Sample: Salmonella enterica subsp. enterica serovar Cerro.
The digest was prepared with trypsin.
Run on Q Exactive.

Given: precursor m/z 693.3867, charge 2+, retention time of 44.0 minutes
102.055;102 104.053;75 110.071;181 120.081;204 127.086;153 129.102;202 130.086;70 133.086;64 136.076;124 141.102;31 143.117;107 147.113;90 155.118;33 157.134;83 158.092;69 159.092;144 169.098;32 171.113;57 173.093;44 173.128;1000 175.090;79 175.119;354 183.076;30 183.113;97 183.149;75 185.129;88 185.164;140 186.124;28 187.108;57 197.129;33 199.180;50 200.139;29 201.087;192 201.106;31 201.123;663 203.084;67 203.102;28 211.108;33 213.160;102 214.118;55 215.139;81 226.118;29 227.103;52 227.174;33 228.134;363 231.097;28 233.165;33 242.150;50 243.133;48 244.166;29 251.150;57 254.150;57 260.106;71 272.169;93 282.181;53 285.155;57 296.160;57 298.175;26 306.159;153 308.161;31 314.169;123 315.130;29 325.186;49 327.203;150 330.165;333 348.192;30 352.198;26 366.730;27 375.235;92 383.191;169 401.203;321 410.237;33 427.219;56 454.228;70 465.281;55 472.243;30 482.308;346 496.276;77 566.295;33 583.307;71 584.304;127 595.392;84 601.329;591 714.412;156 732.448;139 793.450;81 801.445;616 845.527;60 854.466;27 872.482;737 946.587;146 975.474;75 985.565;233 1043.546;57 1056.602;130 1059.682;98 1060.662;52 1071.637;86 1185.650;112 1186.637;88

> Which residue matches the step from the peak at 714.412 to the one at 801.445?
They sit 87.033 apart, and that matches serine (S) (residue mass 87.032).

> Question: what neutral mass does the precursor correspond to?
With 1.00728 as the proton mass, (m/z − 1.00728) × 2 = 1384.759 Da.

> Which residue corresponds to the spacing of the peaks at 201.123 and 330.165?
With a residue mass of 129.043, glutamate (E) matches the gap of 129.042.

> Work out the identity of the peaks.
- 175.119: y1
- 375.235: y3
- 601.329: y5
- 714.412: y6
- 801.445: y7
- 872.482: y8
- 985.565: y9
- 1056.602: y10
- 1185.650: y11
- 201.123: b2
- 330.165: b3
- 401.203: b4
- 158.092: y1-NH3
- 584.304: y5-NH3
- 854.466: y8-H2O
- 183.113: b2-H2O
- 383.191: b4-H2O
- 496.276: b5-H2O
- 173.128: a2
- 157.134: internal AL-CO
- 173.093: internal EA-CO
- 183.076: internal EA-H2O
- 185.129: internal AL
- 201.087: internal EA
- 215.139: internal IE-CO
- 227.103: internal PE
- 243.133: internal IE
- 296.160: internal IEA-H2O
- 298.175: internal SLP
- 314.169: internal IEA
- 427.219: internal SLPE
- 102.055: immonium E

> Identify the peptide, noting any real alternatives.
SIEALASLPESLR (99%)

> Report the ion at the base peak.
The ion a2 gives the peak at m/z 173.128; it corresponds to the first 2 residues (SI), charge 1+, minus CO.

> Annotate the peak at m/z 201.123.
The ion b2 accounts for m/z 201.123: the first 2 residues (SI), charge 1+.

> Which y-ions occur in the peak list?
y1, y3, y5, y6, y7, y8, y9, y10 and y11.

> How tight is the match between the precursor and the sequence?
The m/z calculates to 693.3854, so the error is +1.9 ppm.